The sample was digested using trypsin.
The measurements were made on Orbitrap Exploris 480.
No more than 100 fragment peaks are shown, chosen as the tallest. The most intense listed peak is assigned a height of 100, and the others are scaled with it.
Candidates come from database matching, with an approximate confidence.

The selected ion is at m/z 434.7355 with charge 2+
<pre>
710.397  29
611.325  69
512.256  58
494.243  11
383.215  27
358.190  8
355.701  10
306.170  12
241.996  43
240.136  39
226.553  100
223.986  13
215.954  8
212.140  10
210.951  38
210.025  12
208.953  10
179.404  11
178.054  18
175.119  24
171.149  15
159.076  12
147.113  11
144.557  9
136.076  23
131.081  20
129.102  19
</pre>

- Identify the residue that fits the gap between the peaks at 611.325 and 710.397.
  The gap comes to 99.072. The residue that fits is valine (V), residue mass 99.068.

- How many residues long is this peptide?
  It has 8 residues.

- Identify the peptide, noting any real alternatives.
  GTVVEHAR
Confidence: high, 99%

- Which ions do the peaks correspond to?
  175.119 y1, 383.215 y3, 512.256 y4, 611.325 y5, 306.170 y5²⁺, 710.397 y6, 355.701 y6²⁺, 159.076 b2, 494.243 y4-H2O, 240.136 b3-H2O, 131.081 a2

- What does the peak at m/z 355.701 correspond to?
  It is y6²⁺ at m/z 355.701: the last 6 residues (VVEHAR), charge 2+.